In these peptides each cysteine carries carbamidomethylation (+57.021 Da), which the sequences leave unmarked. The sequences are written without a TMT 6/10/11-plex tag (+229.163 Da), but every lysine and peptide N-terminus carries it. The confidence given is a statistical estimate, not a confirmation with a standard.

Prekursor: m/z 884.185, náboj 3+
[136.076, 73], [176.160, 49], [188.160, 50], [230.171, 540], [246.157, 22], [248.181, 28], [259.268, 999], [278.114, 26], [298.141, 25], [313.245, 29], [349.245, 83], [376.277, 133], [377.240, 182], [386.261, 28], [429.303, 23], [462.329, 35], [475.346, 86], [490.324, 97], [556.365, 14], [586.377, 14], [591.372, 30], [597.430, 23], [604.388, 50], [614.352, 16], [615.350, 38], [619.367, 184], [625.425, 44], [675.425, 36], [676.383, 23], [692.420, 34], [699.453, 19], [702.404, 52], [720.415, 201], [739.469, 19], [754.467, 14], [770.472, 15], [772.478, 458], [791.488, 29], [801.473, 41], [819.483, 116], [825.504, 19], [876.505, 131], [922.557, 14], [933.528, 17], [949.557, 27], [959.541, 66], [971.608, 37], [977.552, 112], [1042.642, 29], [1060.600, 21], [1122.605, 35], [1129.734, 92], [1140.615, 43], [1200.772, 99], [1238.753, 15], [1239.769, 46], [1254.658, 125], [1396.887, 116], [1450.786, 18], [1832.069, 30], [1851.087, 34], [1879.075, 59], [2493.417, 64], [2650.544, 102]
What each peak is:
136.076: immonium Y
230.171: whole tag
278.114: int YN
298.141: int PAE
349.245: a1
376.277: y1
377.240: b1
429.303: int AK
462.329: a2
475.346: y2
490.324: b2
556.365: y6-H2O(2+)
586.377: y3-H2O
591.372: a3
604.388: y3
619.367: b3
625.425: int PVAK
675.425: y4
692.420: a4
702.404: b4-H2O
720.415: b4
754.467: y5-H2O
772.478: y5
791.488: a5
801.473: b5-H2O
819.483: b5
876.505: b6
949.557: a7
959.541: b7-H2O
977.552: b7
1122.605: b8-H2O
1129.734: y6
1140.615: b8
1200.772: y7
1254.658: b9
1396.887: y9
1450.786: b11
1832.069: y13
1851.087: a13
1879.075: b13
2650.544: precursor
Candidates: {"FIETVGTYNPVAKPAEVK": "confident"}
PTMs: only the fixed ones
Formula: C115[13C]12H203N24[15N]3O33
Theoretical neutral mass: 2649.5350 Da
Bond coverage: 16 of 17
Protein: Small ribosomal subunit protein bS16 (rpsP, P21474)
Residues: 33-50
Observed mass: 2649.533 Da

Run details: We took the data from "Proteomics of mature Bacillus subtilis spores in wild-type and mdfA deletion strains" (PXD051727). Species of origin: Bacillus subtilis PY79. Proteolysis was carried out with trypsin. Tandem mass spectra were obtained on Orbitrap Fusion.